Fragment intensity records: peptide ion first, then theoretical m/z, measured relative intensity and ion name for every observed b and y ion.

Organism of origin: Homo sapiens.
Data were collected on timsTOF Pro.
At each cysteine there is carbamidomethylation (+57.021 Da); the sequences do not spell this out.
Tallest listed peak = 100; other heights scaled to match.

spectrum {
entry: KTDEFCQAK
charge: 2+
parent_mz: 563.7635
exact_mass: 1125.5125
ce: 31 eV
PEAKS
506.2391 / 73 [y4]
621.2878 / 65 [b5]
653.3076 / 59 [y5]
781.3185 / 47 [b6]
782.3502 / 46 [y6]
897.3771 / 38 [y7]
909.3771 / 50 [b7]
980.4142 / 8 [b8]
998.4247 / 100 [y8]
}

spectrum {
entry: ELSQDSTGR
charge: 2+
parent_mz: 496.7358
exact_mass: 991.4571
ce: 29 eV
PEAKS
333.1881 / 71 [y3]
420.2201 / 47 [y4]
458.2245 / 48 [b4]
535.2471 / 100 [y5]
663.3057 / 92 [y6]
750.3376 / 83 [y7]
}

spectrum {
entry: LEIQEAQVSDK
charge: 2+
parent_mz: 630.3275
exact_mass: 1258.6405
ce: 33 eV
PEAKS
243.1339 / 63 [b2]
349.1718 / 43 [y3]
448.2402 / 26 [y4]
484.2766 / 54 [b4]
576.2988 / 100 [y5]
613.3192 / 45 [b5]
647.3359 / 7 [y6]
684.3563 / 67 [b6]
776.3785 / 51 [y7]
812.4149 / 57 [b7]
904.4371 / 55 [y8]
1017.5211 / 35 [y9]
1146.5637 / 45 [y10]
}

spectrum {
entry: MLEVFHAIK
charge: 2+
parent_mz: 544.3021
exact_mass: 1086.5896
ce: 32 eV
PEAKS
331.2340 / 19 [y3]
374.1744 / 26 [b3]
468.2929 / 21 [y4]
615.3613 / 30 [y5]
714.4297 / 36 [y6]
757.3702 / 11 [b6]
828.4073 / 13 [b7]
843.4723 / 100 [y7]
956.5564 / 10 [y8]
}

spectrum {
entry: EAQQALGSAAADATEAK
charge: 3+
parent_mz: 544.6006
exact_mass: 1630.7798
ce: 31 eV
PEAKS
218.1499 / 75 [y2]
448.2402 / 90 [y4]
457.2041 / 10 [b4]
519.2773 / 41 [y5]
528.2413 / 100 [b5]
634.3043 / 59 [y6]
641.3253 / 37 [b6]
698.3468 / 66 [b7]
705.3414 / 69 [y7]
716.3574 / 7 [y15(2+)]
776.3785 / 63 [y8]
785.3788 / 30 [b8]
847.4156 / 46 [y9]
934.4476 / 87 [y10]
1104.5531 / 63 [y12]
}

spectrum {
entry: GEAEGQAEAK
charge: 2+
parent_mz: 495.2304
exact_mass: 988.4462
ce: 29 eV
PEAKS
347.1925 / 43 [y3]
387.1510 / 36 [b4]
572.2311 / 63 [b6]
603.3097 / 100 [y6]
732.3522 / 76 [y7]
843.3479 / 57 [b9]
}